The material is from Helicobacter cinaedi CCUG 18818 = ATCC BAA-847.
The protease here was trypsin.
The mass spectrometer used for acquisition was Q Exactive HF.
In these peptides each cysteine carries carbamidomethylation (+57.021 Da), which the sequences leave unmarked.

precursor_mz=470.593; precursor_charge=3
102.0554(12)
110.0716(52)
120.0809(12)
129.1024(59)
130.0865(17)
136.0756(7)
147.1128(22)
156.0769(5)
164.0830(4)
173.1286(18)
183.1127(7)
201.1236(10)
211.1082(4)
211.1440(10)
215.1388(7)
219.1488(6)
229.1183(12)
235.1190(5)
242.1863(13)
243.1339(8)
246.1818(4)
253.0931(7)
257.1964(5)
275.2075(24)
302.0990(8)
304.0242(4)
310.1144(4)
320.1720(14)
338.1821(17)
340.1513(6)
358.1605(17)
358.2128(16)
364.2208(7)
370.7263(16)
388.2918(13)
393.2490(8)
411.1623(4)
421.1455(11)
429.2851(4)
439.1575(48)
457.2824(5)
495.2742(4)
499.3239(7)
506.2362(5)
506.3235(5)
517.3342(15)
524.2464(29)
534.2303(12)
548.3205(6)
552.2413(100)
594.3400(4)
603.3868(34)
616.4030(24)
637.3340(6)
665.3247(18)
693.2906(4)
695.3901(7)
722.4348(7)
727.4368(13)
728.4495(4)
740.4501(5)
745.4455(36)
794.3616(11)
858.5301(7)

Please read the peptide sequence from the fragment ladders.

The precursor, m/z 470.593 with charge state 3+, has neutral mass 1408.757 Da.

With water plus a proton (19.018) as the starting point, the y ladder from the C-terminus reads:
y1 147.1128: +128.0950 = K
y2 275.2075: +128.0947 = K
y3 388.2918: +113.0843 = L/I
y4 517.3342: +129.0424 = E
y5 616.4030: +99.0688 = V
y6 745.4455: +129.0425 = E
y7 858.5301: +113.0846 = L/I
Difference between MH+ and the last y ion: 551.23 = a gap (residues unknown)

From a start of one proton (1.007), the b ions read from the N-terminal end:
b2 253.0931: +252.0858 = a gap (could be D + H, in either order)
b3 310.1144: +57.0213 = G
b4 439.1575: +129.0431 = E
b5 552.2413: +113.0838 = L/I
b6 665.3247: +113.0834 = L/I
b7 794.3616: +129.0369 = E

Result: <gap 252.0858>GELLEVELKK, incomplete where a mass is shown. I and L are not distinguished.

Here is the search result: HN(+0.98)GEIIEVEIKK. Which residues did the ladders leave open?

HN(+0.98) weighs 252.086, for the gap of 252.0858.
The whole peptide comes to 1408.756 Da, against 1408.757 measured.

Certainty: 98%
Peaks accounted for: 102.06: immonium E | 110.07: immonium H | 129.10: y1-H2O | 130.09: y1-NH3 | 147.11: y1 | 201.12: int EV-CO | 211.11: int EV-H2O | 215.14: int EI-CO | 229.12: int EV | 242.19: int IK | 243.13: int EI | 253.09: b2 | 257.20: y2-H2O | 275.21: y2 | 302.10: int N(+0.98)GE | 310.11: b3 | 340.15: int EVE-H2O | 358.16: int EVE | 364.22: y6-H2O 2+ | 388.29: y3 | 411.16: a4 | 421.15: b4-H2O | 439.16: b4 | 499.32: y4-H2O | 517.33: y4 | 524.25: a5 | 534.23: b5-H2O | 552.24: b5 | 616.40: y5 | 637.33: a6 | 665.32: b6 | 727.44: y6-H2O | 745.45: y6 | 794.36: b7 | 858.53: y7